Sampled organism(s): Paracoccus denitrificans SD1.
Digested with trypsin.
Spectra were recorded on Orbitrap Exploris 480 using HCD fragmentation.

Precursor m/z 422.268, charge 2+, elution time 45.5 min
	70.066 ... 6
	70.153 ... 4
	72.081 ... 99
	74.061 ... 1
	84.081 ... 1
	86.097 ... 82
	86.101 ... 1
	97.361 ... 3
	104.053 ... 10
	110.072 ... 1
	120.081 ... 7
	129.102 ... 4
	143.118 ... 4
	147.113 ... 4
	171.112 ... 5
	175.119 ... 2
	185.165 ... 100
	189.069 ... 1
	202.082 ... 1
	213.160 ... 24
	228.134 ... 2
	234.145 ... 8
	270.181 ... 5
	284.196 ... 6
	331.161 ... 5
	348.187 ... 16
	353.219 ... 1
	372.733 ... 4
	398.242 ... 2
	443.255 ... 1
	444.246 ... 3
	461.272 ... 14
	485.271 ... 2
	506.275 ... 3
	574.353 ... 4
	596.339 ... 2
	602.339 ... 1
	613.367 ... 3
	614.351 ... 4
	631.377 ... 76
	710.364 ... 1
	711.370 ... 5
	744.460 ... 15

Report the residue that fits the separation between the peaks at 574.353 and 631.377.
Taking the difference yields 57.024, in agreement with glycine (G), residue mass 57.021.

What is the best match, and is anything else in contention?
VLGLLNSK
Certainty: 99%

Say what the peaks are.
147.113	y1
234.145	y2
348.187	y3
461.272	y4
574.353	y5
631.377	y6
744.460	y7
372.733	y7++
213.160	b2
270.181	b3
129.102	y1-H2O
331.161	y3-NH3
444.246	y4-NH3
613.367	y6-H2O
614.351	y6-NH3
185.165	a2
143.118	internal LG-CO
171.112	internal LG
202.082	internal NS
228.134	internal LN
284.196	internal LGL
398.242	internal GLLN
72.081	immonium V
84.081	immonium K-NH3
86.097	immonium L/I

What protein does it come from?
Septum site-determining protein MinD (Pden_4712, A1BB79), residues 127 to 134.

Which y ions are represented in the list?
y1, y2, y3, y4, y5, y6 and y7.